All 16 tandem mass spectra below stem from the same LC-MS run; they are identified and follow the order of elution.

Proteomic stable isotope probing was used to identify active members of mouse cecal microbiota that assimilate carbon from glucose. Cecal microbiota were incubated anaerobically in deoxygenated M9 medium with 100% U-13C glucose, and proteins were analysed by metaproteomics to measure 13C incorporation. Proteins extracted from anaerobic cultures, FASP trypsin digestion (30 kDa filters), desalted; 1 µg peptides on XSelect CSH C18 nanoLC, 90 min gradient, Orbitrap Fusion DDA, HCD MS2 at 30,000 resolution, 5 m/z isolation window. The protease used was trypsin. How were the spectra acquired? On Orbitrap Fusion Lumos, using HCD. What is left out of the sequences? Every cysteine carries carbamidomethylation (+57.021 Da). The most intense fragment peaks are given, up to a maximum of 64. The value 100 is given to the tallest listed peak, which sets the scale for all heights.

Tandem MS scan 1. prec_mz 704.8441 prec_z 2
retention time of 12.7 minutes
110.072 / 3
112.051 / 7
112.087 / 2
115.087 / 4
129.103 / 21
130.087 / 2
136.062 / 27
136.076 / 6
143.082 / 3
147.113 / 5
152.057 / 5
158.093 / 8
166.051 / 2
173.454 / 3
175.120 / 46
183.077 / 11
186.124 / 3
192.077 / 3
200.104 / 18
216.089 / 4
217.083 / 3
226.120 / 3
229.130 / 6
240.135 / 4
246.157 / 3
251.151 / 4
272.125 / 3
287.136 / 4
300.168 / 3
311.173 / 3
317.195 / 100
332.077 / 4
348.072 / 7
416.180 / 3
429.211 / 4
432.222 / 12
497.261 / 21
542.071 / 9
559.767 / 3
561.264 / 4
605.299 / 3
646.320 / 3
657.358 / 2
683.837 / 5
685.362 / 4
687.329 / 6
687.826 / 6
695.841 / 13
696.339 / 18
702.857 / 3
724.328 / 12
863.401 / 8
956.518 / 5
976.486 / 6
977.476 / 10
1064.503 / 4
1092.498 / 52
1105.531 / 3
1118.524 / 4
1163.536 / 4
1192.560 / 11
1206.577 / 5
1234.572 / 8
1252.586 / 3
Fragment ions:
y1 175.120
y2 246.157
y3 317.195
y4 432.222
y5 561.264
y6 724.328
y8^2 497.261
y10^2 605.299
b2 200.104
b3 287.136
b4 416.180
b6 685.362
b8 977.476
b9 1092.498
b10 1163.536
b11 1234.572
y1-NH3 158.093
y2-NH3 229.130
y3-NH3 300.168
y7-NH3 863.401
y8-NH3 976.486
y9-NH3 1105.531
y10-NH3 1192.560
b2-NH3 183.077
a9 1064.503
a11 1206.577
prec-H2O^2 695.841
prec-NH3^2 696.339
int. AA-CO 115.087
int. AA 143.082
int. SE 217.083
R-NH3 immonium 112.087
Y immonium 136.076
Match: AQSELRYEDAAR (almost certain)
Formula: C58H93N19O22; Measured neutral mass: 1407.674 Da; Residues the ladder does not order: A1-Q2, L5-R6

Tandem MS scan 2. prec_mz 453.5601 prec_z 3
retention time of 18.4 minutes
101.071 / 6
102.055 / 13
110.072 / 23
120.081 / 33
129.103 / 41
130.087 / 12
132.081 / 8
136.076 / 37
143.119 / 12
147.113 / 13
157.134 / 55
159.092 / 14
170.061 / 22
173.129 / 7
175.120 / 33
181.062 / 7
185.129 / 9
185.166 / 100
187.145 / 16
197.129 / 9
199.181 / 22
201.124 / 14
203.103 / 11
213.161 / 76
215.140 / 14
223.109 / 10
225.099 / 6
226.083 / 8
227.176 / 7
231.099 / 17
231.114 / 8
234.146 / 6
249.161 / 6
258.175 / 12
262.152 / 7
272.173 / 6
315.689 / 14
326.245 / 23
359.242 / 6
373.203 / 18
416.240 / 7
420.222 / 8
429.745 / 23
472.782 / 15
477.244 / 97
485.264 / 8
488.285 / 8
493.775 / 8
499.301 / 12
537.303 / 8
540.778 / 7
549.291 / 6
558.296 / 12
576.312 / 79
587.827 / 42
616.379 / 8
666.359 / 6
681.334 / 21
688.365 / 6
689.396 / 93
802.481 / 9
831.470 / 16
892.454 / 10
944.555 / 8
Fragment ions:
y1 175.120
y4^2 258.175
y5^2 315.689
y6^2 373.203
y7^2 429.745
y8^2 493.775
y9^2 558.296
y8-NH3^2 485.264
y9-H2O^2 549.291
b2-H2O 226.083
a1 102.055
Q immonium 101.071
Match: ENEQLDDALRR (highly likely)
Formula: C54H91N19O22; Measured neutral mass: 1357.658 Da; Residues the ladder does not order: E1-N2, A8-R10

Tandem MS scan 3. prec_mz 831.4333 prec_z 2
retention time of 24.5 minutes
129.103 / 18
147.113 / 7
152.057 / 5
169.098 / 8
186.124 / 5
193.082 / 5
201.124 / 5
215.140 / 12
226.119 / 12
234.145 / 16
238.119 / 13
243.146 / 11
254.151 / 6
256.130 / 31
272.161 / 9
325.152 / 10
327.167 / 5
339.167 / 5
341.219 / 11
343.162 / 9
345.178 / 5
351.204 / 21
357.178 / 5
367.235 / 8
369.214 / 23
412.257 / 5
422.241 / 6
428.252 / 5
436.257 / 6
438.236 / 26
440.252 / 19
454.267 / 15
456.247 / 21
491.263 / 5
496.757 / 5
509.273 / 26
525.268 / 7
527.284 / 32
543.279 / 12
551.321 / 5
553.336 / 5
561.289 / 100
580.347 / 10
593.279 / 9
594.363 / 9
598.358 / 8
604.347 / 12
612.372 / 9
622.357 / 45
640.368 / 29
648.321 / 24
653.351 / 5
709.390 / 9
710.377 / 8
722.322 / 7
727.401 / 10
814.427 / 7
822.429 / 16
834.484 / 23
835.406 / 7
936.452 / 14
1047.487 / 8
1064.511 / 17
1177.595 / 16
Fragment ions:
y1 147.113
y2 234.145
y5 593.279
y6 722.322
y7 835.406
y8 936.452
y9 1064.511
y10 1177.595
y11^2 653.351
y12^2 710.377
b3 357.178
b5 598.358
y1-H2O 129.103
y3-H2O 345.178
y9-NH3 1047.487
b3-H2O 339.167
b5-H2O 580.347
b6-NH3 709.390
a2 215.140
prec-H2O^2 822.429
Match: ELNKLQTLETEESK (almost certain)
Formula: C70H120N18O28; Measured neutral mass: 1660.852 Da; Residues the ladder does not order: E1-L2, T10-E12

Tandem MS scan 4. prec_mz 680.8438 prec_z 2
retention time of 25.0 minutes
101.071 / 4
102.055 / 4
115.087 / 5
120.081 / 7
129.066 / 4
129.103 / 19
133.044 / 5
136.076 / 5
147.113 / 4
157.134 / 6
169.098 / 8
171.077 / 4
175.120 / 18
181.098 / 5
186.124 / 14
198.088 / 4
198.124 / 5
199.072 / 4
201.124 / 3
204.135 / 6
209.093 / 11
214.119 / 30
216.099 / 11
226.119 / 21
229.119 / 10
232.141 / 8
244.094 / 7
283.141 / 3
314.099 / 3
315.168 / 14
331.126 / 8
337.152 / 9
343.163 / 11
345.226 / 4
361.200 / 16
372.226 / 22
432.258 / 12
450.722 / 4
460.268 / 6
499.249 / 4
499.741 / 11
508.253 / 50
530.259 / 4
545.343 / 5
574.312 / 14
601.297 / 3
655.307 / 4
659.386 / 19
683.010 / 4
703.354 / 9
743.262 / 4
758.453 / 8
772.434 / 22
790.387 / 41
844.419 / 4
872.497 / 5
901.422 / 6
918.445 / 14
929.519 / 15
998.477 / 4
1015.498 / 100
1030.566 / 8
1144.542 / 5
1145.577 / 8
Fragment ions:
y1 175.120
y2 232.141
y3 345.226
y4 432.258
y5 545.343
y6 659.386
y7 758.453
y8 872.497
y9 929.519
y10 1030.566
b2 216.099
b3 331.126
b2-H2O 198.088
b2-NH3 199.072
b3-NH3 314.099
Match: TNDTGNVNLSIGR (almost certain)
Formula: C54H93N19O22; Measured neutral mass: 1359.673 Da; Residues the ladder does not order: T1-N2
Probable co-eluting peptide: GGVEPQSENVWR (2+, m/z 679.33): b3 214.119, b4 343.163, y2 361.200, y3 460.268, y4 574.312, b7 655.307, y5 703.354, y6 790.387, y7 918.445, y8 1015.498, y9 1144.542

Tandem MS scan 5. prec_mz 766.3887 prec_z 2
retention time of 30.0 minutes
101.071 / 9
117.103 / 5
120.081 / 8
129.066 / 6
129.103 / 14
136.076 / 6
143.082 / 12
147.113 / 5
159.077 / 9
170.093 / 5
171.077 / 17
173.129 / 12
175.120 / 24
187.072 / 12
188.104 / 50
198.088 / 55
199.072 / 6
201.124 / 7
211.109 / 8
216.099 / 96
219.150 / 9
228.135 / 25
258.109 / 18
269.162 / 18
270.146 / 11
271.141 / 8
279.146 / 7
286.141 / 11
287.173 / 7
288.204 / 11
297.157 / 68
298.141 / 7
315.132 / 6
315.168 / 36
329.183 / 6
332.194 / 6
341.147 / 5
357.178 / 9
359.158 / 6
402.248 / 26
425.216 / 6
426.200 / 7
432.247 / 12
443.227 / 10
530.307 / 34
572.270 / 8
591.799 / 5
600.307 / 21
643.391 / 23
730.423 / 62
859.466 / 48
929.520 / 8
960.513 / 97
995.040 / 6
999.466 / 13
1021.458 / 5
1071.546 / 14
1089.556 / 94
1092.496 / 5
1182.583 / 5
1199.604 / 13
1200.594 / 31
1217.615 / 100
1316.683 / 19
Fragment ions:
y1 175.120
y2 288.204
y3 402.248
y4 530.307
y5 643.391
y6 730.423
y7 859.466
y8 960.513
y9 1089.556
y10 1217.615
y11 1316.683
b2 216.099
b3 315.168
b4 443.227
b5 572.270
y9-H2O 1071.546
y10-H2O 1199.604
y10-NH3 1200.594
y10-H2O^2 600.307
b2-H2O 198.088
b2-NH3 199.072
b3-H2O 297.157
b3-NH3 298.141
b4-H2O 425.216
b4-NH3 426.200
a2 188.104
a3 287.173
int. TV-CO 173.129
int. TV 201.124
int. VQ 228.135
int. QE 258.109
int. TVQ 329.183
int. QET-H2O 341.147
int. VQE 357.178
int. QET 359.158
Q immonium 101.071
Match: NTVQETESLQNLR (almost certain)
Formula: C62H106N20O25; Measured neutral mass: 1530.763 Da; Residues the ladder does not order: N1-T2

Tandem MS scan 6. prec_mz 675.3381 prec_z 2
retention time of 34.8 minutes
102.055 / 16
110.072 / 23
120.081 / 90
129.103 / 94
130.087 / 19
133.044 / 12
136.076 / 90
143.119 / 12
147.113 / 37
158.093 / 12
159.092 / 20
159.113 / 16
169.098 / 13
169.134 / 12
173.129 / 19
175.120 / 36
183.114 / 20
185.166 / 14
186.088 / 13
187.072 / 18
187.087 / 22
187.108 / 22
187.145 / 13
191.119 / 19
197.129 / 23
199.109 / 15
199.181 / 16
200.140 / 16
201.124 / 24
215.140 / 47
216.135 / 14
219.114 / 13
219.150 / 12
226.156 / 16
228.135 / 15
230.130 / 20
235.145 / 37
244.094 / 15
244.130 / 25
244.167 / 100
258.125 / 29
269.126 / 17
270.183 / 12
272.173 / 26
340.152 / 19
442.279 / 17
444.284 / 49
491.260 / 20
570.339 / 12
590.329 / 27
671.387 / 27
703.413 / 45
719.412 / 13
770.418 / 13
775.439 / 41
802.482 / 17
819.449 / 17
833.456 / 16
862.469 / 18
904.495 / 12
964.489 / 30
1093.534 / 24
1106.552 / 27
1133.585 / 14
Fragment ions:
y1 147.113
y2 244.167
y4 444.284
y7 719.412
y8 833.456
y9 904.495
y11 1106.552
b3 244.130
y1-H2O 129.103
y1-NH3 130.087
y2-H2O 226.156
a3 216.135
F immonium 120.081
Match: SGVSDANGAFSIPK (almost certain)
Formula: C58H92N16O21; Measured neutral mass: 1348.662 Da; Residues the ladder does not order: S1-V3, S4-D5, G8-F10, S11-I12

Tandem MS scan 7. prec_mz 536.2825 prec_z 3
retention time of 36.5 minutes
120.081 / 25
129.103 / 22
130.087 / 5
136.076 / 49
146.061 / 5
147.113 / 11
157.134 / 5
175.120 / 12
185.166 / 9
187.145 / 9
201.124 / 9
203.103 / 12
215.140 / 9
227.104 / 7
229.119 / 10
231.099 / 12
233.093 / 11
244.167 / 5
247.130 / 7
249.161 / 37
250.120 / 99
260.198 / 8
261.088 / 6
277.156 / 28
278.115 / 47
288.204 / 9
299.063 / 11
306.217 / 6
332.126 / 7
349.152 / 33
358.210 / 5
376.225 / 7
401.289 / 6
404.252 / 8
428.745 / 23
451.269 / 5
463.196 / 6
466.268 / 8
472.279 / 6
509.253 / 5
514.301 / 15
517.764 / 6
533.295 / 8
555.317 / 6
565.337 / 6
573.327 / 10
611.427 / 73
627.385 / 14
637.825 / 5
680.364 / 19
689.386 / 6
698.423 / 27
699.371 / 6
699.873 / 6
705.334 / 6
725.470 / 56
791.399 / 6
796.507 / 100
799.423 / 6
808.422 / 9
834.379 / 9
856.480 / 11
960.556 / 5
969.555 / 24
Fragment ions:
y1 147.113
y2 260.198
y4 404.252
y5 533.295
y6 680.364
y7 808.422
y9^2 517.764
b4 472.279
b5 573.327
b7 799.423
y1-H2O 129.103
y1-NH3 130.087
y7-NH3 791.399
y9-NH3^2 509.253
b5-H2O 555.317
F immonium 120.081
Match: TKLETPEQFESGLK (highly likely)
Formula: C71H115N17O25; Measured neutral mass: 1605.826 Da; Residues the ladder does not order: T1-E4, P6-E7, S11-G12

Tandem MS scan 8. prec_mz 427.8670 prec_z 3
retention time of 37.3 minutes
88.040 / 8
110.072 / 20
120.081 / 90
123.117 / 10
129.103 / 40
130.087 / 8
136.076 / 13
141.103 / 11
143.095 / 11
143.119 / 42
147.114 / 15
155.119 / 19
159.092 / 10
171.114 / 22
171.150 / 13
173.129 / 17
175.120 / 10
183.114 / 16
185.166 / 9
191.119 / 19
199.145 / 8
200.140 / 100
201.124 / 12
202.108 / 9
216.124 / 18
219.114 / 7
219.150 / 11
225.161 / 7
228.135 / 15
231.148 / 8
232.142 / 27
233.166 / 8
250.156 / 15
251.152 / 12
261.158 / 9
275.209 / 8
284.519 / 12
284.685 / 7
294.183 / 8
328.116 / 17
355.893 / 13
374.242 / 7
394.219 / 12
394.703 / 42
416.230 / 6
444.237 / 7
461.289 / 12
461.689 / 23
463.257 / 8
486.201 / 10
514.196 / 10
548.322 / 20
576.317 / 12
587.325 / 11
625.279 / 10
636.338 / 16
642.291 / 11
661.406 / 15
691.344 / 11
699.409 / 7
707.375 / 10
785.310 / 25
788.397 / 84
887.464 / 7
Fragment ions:
y1 175.120
y2 232.142
y5 625.279
y6 785.310
y7^2 461.689
a2 219.150
D immonium 88.040
H immonium 110.072
F immonium 120.081
Match: VFLHCFMDGR (almost certain)
Formula: C57H84N16O14S2; Measured neutral mass: 1280.579 Da; Residues the ladder does not order: V1-L3, F6-D8

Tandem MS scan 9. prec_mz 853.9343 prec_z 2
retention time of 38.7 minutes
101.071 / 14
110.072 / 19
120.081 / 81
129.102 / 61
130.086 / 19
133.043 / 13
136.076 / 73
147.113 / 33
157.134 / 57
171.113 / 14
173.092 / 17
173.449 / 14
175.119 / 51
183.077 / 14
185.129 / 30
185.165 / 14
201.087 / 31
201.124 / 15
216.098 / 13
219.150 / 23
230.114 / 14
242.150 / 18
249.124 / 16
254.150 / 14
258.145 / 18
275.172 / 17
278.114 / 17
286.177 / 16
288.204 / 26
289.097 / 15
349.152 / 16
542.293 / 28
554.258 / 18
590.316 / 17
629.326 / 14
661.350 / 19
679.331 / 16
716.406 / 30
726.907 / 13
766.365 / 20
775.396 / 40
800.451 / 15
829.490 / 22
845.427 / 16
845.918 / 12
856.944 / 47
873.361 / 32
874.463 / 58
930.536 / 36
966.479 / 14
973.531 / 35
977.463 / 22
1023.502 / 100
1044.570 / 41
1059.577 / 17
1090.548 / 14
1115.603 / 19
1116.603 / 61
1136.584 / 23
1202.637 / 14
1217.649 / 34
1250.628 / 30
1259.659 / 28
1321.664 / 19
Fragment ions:
y1 175.119
y5 679.331
y6 766.365
y8 966.479
y9 1023.502
y10 1136.584
y11 1250.628
y12 1321.664
b2 171.113
b3 258.145
b6-NH3 554.258
prec-NH3^2 845.427
Q immonium 101.071
H immonium 110.072
F immonium 120.081
Y immonium 136.076
Match: IGSQANIGSLSHGFYR (almost certain)
Formula: C75H115N23O23; Measured neutral mass: 1705.854 Da; Residues the ladder does not order: I1-G2, S9-L10, H12-Y15
Probable co-eluting peptide: EAFTGSAAVVNASDIQK (2+, m/z 854.43): y1 147.113, b2 201.087, y2 275.172, y5 590.316, y6 661.350, y7 775.396, y8 874.463, y9 973.531, y10 1044.570, y11 1115.603, y12 1202.637, y13 1259.659

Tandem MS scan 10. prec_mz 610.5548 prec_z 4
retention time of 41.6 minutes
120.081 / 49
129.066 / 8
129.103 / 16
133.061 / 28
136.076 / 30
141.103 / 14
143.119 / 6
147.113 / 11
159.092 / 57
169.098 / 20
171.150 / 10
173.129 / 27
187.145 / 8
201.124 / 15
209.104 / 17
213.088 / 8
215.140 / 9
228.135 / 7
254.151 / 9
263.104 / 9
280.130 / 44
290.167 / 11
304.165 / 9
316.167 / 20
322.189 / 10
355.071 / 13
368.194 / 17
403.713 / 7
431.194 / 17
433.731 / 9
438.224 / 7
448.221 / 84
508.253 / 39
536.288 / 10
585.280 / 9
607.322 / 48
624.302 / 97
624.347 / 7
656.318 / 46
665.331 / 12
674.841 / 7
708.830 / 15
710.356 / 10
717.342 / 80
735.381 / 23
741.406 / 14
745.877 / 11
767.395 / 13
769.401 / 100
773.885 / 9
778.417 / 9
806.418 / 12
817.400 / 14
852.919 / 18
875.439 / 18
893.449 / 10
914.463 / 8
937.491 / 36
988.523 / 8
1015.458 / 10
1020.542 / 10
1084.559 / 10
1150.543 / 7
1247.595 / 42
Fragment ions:
y1 147.113
y4 536.288
y5 665.331
y6 778.417
y9 1150.543
y10 1247.595
y10^2 624.302
y11^2 717.342
y12^2 773.885
y13^2 817.400
y14^2 852.919
b2 209.104
b3 322.189
b5 508.253
b6 607.322
b6^2 304.165
b7 735.381
b7^2 368.194
b8 806.418
b8^2 403.713
b9 893.449
y1-H2O 129.103
y11-NH3^2 708.830
b9-H2O 875.439
b9-H2O^2 438.224
b10-H2O 988.523
int. SI-CO 173.129
int. SI 201.124
int. PD 213.088
int. VQ 228.135
W immonium 159.092
Match: AHIGEVQASIWPDEQIETCKK (almost certain)
Formula: C106H167N29O35S; Measured neutral mass: 2438.190 Da; Residues the ladder does not order: A1-H2, G4-E5, D13-Q15, T18-K20

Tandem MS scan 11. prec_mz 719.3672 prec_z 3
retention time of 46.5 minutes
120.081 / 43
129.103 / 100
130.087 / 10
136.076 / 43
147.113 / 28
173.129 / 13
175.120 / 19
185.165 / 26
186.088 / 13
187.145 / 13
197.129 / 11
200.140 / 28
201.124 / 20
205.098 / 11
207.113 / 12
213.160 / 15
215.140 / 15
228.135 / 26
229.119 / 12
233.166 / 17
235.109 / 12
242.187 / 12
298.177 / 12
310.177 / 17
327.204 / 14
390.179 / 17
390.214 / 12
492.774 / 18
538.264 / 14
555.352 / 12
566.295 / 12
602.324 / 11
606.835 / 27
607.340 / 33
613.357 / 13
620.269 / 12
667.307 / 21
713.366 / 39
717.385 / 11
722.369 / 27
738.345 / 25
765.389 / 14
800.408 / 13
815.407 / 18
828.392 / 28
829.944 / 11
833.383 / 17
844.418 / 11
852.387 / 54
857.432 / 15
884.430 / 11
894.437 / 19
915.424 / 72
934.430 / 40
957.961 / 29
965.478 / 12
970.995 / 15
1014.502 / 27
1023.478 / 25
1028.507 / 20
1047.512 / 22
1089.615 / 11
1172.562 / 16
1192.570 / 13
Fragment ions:
y1 147.113
y2 310.177
y5 566.295
y6 713.366
y7 828.392
y8 915.424
y9 1028.507
y11 1172.562
y18^2 957.961
y19^2 1014.502
b2 242.187
b5 613.357
b9^2 492.774
b14^2 722.369
y1-H2O 129.103
y1-NH3 130.087
y17-H2O^2 884.430
b5-H2O^2 298.177
F immonium 120.081
Y immonium 136.076
Match: KLEELKGADGSLSDFANAYK (almost certain)
Formula: C95H150N24O33; Measured neutral mass: 2155.080 Da; Residues the ladder does not order: E3-L5, K6-D9, G10-S11, A16-A18

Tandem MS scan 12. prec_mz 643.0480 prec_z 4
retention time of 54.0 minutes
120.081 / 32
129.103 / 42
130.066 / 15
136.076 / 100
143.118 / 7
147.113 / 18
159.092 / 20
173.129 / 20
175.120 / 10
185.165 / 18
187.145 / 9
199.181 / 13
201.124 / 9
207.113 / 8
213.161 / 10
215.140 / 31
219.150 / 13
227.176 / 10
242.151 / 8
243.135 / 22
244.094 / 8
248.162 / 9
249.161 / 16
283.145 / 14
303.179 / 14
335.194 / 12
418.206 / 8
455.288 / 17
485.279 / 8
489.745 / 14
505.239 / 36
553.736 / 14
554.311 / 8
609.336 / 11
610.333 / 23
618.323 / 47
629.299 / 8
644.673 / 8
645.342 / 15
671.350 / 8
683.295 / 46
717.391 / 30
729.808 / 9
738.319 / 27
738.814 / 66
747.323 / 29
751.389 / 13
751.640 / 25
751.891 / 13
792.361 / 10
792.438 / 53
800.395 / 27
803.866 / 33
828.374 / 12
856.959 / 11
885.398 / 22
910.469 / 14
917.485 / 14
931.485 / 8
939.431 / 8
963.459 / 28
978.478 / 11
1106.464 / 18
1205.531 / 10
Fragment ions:
y1 147.113
y2 248.162
y3 335.194
y5 629.299
y6 792.361
y7 939.431
y11^2 683.295
y12^2 747.323
y13^2 803.866
y14^2 885.398
b5 671.350
b6 800.395
b7 963.459
y1-H2O 129.103
y12-H2O^2 738.319
y12-NH3^2 738.814
int. LQ 242.151
int. QD 244.094
F immonium 120.081
Y immonium 136.076
Match: LKQDWEYLQSSDHFYYMSTK (almost certain)
Formula: C118H165N27O36S; Measured neutral mass: 2568.163 Da; Residues the ladder does not order: L1-W5, S10-H13, Y16-M17

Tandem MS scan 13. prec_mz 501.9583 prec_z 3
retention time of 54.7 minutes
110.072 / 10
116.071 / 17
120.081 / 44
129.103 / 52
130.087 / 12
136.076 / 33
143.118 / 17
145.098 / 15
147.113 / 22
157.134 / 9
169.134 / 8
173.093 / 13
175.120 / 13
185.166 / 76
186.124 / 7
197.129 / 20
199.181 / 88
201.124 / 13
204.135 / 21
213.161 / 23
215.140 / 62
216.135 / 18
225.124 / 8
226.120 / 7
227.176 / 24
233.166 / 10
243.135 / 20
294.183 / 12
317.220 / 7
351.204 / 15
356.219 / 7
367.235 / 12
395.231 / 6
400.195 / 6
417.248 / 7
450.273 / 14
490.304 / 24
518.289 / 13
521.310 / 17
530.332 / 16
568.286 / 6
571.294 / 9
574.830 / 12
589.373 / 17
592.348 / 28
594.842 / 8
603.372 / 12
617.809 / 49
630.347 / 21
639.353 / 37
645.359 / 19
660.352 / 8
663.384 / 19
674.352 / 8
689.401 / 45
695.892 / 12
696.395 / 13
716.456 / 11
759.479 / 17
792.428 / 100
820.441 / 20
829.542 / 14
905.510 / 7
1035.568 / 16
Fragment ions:
y1 147.113
y2 204.135
y3 317.220
y5 592.348
y6 689.401
y7 820.441
y9 1035.568
y9^2 518.289
y10^2 574.830
y11^2 639.353
y12^2 695.892
b2 227.176
b3 356.219
y1-H2O 129.103
y1-NH3 130.087
y2-H2O 186.124
y11-H2O^2 630.347
a2 199.181
F immonium 120.081
y12^2 13C 696.395
Match: IIEISKMPQFLGK (almost certain)
Formula: C70H118N16O18S; Measured neutral mass: 1502.853 Da; Residues the ladder does not order: S5-K6, Q9-F10

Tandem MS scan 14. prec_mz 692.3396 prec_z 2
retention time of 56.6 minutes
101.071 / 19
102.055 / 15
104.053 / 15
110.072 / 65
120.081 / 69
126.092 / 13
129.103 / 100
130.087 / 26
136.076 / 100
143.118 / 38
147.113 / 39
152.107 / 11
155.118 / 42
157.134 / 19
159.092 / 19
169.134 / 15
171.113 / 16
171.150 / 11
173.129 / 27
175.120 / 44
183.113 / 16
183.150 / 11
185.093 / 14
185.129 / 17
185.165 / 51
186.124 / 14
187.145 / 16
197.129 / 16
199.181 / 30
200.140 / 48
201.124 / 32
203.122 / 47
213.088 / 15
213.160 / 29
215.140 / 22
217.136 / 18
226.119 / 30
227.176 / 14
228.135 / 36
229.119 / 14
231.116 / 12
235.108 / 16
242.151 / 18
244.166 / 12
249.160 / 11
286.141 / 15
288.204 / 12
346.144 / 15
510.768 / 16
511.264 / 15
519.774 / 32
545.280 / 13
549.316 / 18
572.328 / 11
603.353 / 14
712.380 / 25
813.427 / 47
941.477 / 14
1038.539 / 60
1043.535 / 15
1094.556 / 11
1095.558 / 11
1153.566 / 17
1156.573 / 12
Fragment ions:
y1 175.120
y2 288.204
y4 549.316
y5 712.380
y6 813.427
y8 1038.539
y8^2 519.774
y9 1153.566
b2 231.116
b3 346.144
y8-H2O^2 510.768
y8-NH3^2 511.264
a2 203.122
Q immonium 101.071
M immonium 104.053
F immonium 120.081
Y immonium 136.076
Match: VMDPQTYFNLR (almost certain)
Formula: C62H94N16O18S; Measured neutral mass: 1382.665 Da; Residues the ladder does not order: V1-M2, P4-Q5, F8-N9

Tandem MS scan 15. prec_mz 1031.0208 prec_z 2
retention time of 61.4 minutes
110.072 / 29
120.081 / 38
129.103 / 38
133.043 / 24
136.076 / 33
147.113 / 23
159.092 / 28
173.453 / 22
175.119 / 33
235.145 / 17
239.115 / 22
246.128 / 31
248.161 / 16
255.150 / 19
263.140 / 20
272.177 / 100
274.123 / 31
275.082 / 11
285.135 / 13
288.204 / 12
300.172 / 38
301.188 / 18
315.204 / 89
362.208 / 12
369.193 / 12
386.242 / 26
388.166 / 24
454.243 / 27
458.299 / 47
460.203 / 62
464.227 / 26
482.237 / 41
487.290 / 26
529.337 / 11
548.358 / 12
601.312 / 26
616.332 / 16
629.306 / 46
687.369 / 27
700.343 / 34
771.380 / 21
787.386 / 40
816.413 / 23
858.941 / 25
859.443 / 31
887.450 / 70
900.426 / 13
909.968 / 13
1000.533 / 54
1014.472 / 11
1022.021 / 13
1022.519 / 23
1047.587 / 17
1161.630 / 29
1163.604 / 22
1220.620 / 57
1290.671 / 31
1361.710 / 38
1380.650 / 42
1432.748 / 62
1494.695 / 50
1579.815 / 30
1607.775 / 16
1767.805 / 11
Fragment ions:
y1 175.119
y2 288.204
y4 548.358
y9 1047.587
y10 1161.630
y11 1290.671
y12 1361.710
y13 1432.748
y14 1579.815
y15^2 858.941
b5 482.237
b6 629.306
b7 700.343
b8 771.380
b9 900.426
b10 1014.472
b5-H2O 464.227
a5 454.243
a6 601.312
prec-H2O^2 1022.021
prec-NH3^2 1022.519
H immonium 110.072
F immonium 120.081
y15^2 13C 859.443
Match: SGVTHFAAENGEEALFIIR (almost certain)
Formula: C92H141N25O29; Measured neutral mass: 2060.027 Da; Residues the ladder does not order: S1-T4, G11-L15, F16-I17

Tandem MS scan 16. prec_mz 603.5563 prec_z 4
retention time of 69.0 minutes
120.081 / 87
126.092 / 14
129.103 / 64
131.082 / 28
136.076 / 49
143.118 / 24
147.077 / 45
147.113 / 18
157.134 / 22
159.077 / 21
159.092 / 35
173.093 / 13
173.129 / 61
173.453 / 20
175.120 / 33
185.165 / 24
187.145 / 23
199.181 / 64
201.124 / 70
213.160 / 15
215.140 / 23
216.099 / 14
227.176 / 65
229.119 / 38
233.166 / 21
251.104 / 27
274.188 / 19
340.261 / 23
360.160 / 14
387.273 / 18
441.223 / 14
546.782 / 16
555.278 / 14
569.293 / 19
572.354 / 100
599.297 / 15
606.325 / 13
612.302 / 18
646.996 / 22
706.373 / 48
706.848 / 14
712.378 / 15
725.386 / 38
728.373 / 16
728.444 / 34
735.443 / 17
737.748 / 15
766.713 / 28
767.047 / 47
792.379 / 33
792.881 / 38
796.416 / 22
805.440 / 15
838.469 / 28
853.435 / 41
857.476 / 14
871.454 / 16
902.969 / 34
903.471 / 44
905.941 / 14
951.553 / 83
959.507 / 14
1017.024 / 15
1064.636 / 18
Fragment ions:
y1 175.120
y3 441.223
y15^2 905.941
y16^3 646.996
y18^3 728.373
y19^3 766.713
b2 229.119
b3 360.160
a2 201.124
prec-NH3^4 599.297
W immonium 159.092
y19^3 13C 767.047
Match: IDMLKGDGELEKLVDQWHER (highly likely)
Formula: C105H167N29O34S; Measured neutral mass: 2410.196 Da; Residues the ladder does not order: G6-W17, H18-E19